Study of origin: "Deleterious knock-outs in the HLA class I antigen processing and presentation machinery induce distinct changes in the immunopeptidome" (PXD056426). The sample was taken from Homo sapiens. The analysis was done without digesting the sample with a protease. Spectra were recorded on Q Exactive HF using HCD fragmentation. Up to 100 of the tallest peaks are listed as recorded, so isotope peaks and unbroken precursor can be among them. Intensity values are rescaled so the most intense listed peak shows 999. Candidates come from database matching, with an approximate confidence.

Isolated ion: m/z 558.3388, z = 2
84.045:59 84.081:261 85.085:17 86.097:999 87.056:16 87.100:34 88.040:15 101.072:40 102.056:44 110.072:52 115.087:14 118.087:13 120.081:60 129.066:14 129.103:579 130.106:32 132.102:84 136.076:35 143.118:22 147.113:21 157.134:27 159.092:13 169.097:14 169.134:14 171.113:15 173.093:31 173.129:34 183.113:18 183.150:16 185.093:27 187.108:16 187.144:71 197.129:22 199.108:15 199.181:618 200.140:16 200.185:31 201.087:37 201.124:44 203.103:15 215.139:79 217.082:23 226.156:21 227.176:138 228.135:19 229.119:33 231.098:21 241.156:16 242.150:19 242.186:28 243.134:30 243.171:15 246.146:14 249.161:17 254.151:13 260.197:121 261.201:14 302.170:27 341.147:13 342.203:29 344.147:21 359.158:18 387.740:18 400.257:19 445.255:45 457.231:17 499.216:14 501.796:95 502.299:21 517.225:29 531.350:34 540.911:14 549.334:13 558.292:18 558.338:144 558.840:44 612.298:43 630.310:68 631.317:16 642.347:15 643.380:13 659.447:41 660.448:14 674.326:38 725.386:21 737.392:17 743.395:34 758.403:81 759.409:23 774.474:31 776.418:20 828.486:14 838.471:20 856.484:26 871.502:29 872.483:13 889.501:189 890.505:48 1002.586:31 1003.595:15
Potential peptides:
- LIDDKGTIKL - 99%
Theoretical neutral mass: 1114.6598 Da
Mass error: +2.9 ppm
Backbone bonds with an ion: 9 of 9
Protein: Cyclin-dependent kinase 1 (CDK1, P06493)
Taxon: Homo sapiens
Residues the ladder does not order: none
Annotation: 132.102 y1, 260.197 y2, 531.350 y5, 659.447 y6, 774.474 y7, 387.740 y7²⁺, 889.501 y8, 445.255 y8²⁺, 1002.586 y9, 501.796 y9²⁺, 227.176 b2, 342.203 b3, 457.231 b4, 642.347 b6, 743.395 b7, 856.484 b8, 242.186 y2-H2O, 243.171 y2-NH3, 725.386 b7-H2O, 838.471 b8-H2O, 199.181 a2, 828.486 a8, 549.334 prec-H2O²⁺, 558.338 prec²⁺, 187.144 internal TI-CO, 197.129 internal TI-H2O, 201.124 internal ID-CO, 215.139 internal TI, 229.119 internal ID, 344.147 internal IDD, 359.158 internal DDK, 400.257 internal KGTI, 84.081 imm K-NH3, 86.097 imm L/I, 88.040 imm D, 85.085 imm K-NH3 13C, 87.100 imm L/I 13C, 200.185 a2 13C, 261.201 y2 13C, 502.299 y9²⁺ 13C, 558.840 prec²⁺ 13C, 660.448 y6 13C, 890.505 y8 13C, 1003.595 y9 13C